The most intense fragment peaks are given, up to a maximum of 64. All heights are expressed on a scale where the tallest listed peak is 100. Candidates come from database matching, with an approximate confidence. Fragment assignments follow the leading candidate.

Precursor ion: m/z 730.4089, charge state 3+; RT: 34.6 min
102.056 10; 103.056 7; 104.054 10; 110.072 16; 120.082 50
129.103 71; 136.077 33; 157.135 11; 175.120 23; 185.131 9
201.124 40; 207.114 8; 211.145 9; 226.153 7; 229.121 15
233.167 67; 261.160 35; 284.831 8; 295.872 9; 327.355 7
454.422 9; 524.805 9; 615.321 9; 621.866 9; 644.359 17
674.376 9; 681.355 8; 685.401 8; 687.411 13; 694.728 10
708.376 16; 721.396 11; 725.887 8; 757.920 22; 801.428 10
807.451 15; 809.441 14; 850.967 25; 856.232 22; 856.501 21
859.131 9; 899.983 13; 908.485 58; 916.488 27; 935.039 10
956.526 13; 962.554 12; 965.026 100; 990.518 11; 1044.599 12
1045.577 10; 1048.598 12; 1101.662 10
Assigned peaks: 175.120 is y1 +R; 687.411 is y6; 916.488 is y9 +GGD; 1044.599 is y10 +K; 708.376 is y13++ +EEI; 757.920 is y14++ +V; 807.451 is y15++ +V; 850.967 is y16++ +S; 908.485 is y17++ +D; 965.026 is y18++ +L; 261.160 is b2 +FL; 899.983 is y17-NH3++; 956.526 is y18-NH3++; 233.167 is a2; 201.124 is internal LD-CO; 229.121 is internal LD; 102.056 is immonium E; 120.082 is immonium F
Putative peptide: FLLDSVVEEIKGGDKVEGVR
ID confidence: probable
Mods: none; Formula: C97H161N25O32; Calculated monoisotopic mass: 2188.1739 Da; Matched intensity: 55%; Bonds covered: 10 of 19; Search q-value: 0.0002; Source protein: Thioredoxin reductase (DEACI_2540, A0A8S0X5R1); Position in protein: 194-213; Taxon: Acididesulfobacillus acetoxydans; Order not shown by the fragments: F1-L2, E8-I10, G12-D14, K15-V19

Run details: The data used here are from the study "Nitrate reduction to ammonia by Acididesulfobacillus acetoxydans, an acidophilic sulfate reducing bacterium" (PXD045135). The sample is from Acididesulfobacillus acetoxydans. Cells sonicated, proteins reduced, alkylated, captured by protein aggregation capture, trypsin digested, C8 cleanup; nanoLC EASY-nLC1000 C18 50 min gradient, Orbitrap Exploris 480 DDA, MaxQuant LFQ. Protease for the digest: trypsin. The fragmentation method was HCD, and the measurements were made on Orbitrap Exploris 480.